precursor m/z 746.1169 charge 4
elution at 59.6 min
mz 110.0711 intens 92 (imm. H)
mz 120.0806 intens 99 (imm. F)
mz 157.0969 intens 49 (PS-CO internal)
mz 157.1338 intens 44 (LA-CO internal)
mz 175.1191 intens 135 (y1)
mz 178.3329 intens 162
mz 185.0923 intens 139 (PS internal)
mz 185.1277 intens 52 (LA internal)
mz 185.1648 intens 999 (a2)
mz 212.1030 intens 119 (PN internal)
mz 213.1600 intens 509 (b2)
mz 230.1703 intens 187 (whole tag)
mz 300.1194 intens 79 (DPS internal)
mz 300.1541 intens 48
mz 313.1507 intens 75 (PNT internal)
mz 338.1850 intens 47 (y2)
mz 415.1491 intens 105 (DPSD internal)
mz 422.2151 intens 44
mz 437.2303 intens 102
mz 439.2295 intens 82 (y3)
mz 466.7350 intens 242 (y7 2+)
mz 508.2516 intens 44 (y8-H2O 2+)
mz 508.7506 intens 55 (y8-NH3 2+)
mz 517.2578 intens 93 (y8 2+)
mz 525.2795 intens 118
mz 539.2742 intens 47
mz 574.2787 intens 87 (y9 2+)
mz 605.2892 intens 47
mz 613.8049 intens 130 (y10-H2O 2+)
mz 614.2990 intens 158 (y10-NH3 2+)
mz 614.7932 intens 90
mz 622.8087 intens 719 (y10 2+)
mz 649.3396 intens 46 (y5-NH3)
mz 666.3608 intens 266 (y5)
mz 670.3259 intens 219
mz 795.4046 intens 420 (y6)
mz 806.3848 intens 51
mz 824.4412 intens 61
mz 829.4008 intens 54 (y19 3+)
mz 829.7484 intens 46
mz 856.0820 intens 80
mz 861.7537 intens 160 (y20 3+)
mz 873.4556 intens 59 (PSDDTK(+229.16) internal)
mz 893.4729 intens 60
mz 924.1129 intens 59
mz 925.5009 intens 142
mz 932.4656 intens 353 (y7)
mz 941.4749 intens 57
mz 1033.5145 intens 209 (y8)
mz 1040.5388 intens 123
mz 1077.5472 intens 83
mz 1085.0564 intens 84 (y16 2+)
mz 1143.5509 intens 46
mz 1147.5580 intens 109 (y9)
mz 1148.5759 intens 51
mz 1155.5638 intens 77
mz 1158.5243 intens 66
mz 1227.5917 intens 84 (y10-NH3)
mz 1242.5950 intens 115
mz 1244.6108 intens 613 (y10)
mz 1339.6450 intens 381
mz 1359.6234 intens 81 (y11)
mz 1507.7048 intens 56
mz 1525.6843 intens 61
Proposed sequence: VLADPSDDTK(+229.16)GFFDPNTHENLTYR 99%
Mods: a TMT 6/10/11-plex tag on K10; Error: -0.7 ppm; Intensity explained: 73%; Cleavages seen: 14 of 23; Source protein: Plectin (PLEC, Q15149); Residues: 3638-3661

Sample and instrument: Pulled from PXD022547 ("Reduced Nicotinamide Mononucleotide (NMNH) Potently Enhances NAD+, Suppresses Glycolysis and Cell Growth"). This one is from Homo sapiens. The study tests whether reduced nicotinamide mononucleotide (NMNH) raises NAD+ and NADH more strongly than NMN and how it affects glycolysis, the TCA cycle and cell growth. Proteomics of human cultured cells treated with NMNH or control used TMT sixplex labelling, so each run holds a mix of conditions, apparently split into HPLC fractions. Conditions of this sample: material: cultured cells. Proteolysis: trypsin. The instrument in this experiment was Orbitrap Fusion Lumos; ions were fragmented by HCD.